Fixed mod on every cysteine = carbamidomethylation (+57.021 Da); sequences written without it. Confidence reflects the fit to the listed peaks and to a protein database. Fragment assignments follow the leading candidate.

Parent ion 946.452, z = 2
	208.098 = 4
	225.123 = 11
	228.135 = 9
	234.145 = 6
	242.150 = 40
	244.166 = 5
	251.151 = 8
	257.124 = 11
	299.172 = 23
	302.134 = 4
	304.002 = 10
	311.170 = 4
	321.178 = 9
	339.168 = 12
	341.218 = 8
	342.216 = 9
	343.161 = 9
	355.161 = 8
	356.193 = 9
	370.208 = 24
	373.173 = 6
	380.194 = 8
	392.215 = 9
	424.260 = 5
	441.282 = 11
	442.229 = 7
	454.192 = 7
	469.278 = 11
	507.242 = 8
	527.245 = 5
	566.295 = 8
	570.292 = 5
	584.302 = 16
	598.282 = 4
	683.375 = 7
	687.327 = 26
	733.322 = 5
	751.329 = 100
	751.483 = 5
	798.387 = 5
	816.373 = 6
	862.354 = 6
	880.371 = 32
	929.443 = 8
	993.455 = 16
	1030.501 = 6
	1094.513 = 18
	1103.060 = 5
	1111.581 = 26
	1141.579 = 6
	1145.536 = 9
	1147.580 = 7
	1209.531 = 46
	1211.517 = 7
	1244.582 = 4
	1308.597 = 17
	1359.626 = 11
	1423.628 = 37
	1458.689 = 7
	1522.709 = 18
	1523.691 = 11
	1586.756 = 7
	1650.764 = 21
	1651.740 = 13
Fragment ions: 234.145 (y2) | 321.178 (y3) | 392.215 (y4) | 507.242 (y5) | 751.329 (y7) | 880.371 (y8) | 993.455 (y9) | 1094.513 (y10) | 1209.531 (y11) | 1308.597 (y12) | 1423.628 (y13) | 1522.709 (y14) | 1650.764 (y16) | 242.150 (b2) | 299.172 (b3) | 370.208 (b4) | 469.278 (b5) | 584.302 (b6) | 683.375 (b7) | 1141.579 (b11) | 687.327 (y7-64) | 733.322 (y7-18) | 816.373 (y8-64) | 862.354 (y8-18) | 1030.501 (y10-64) | 1145.536 (y11-64) | 1359.626 (y13-64) | 1458.689 (y14-64) | 1586.756 (y16-64) | 225.123 (b2-17) | 566.295 (b6-18) | 342.216 (a4) | 441.282 (a5) | 228.135 (internal-GAV) | 257.124 (internal-QGA) | 343.161 (internal-GAVD) | 356.193 (internal-QGAV)
Plausible peptides:
#1 LQGAVDVDTLEPM(ox)DASSK [99%]
Mods: oxidation on M13
Molecular formula: C78H130N20O32S
Theoretical neutral mass: 1890.8881 Da
Bond coverage: 14 of 17
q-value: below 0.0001
Protein match: BAI1 associated protein 3 (BAIAP3, A0AAA9TLY5)
Taxon: Bos taurus
Measured neutral mass: 1890.889 Da
Order not fixed by the main ion series: L1-Q2, P12-M13, S17-K18

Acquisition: Sample: Bos taurus. Sample conditions: material: hypothalamic arcuate nucleus. Digest: trypsin. MS2 spectra: HCD, acquired on Q Exactive HF.